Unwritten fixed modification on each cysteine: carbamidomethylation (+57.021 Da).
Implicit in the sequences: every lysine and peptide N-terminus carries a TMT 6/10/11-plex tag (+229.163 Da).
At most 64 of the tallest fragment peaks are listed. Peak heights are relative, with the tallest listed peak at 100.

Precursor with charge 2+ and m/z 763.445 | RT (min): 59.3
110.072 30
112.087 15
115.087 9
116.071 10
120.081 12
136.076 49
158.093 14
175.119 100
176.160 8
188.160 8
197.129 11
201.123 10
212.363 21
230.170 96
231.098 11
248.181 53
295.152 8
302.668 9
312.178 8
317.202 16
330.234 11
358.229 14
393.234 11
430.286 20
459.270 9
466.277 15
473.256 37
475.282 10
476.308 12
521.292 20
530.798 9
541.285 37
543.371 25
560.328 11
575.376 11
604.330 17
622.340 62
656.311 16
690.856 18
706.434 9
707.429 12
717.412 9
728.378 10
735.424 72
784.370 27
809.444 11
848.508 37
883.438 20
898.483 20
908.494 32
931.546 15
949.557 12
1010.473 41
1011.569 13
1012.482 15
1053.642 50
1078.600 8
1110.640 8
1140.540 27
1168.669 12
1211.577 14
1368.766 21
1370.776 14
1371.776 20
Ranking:
1. QDGPTIGLVLQR: 0.99
Elemental formula: C64[13C]4H117N18[15N]O20 | Calculated mass: 1524.8827 Da | Explained intensity: 29% | Bonds covered: 7 of 11 | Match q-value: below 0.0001 | Precursor neutral mass: 1524.875 Da | Order taken from the database: G3-T5, I6-G7, L10-Q11
Fragment matches: 175.119 [y_1], 230.170 [whole tag], 1053.642 [y_10], 473.256 [b_2], 898.483 [b_7], 112.087 [immonium R-NH3], 158.093 [y_1-NH3], 358.229 [b_1], 1011.569 [b_8], 1168.669 [y_11], 330.234 [a_1], 728.378 [b_5], 1110.640 [b_9]
Likely co-fragmented peptide: YQTLLTEAGAEVQDTQHR, charge 3, m/z 763.73; its peaks: 312.178 [y_2], 521.292 [b_2], 541.285 [y_4], 622.340 [b_3], 656.311 [y_5], 735.424 [b_4], 784.370 [y_6], 848.508 [b_5], 883.438 [y_7], 949.557 [b_6], 1012.482 [y_8], 1078.600 [b_7], 1140.540 [y_10], 1211.577 [y_11]

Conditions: Sample from Synechococcus elongatus PCC 7942 = FACHB-805. Sample details: strain: PCC 7942; method: TMT labelling, nanoLC-MS/MS Q Exactive HF-X, HCD DDA; mixed conditions: uninduced, 2 h induced, 4 h induced degron system (3 replicates each). The proteins underwent trypsin digestion.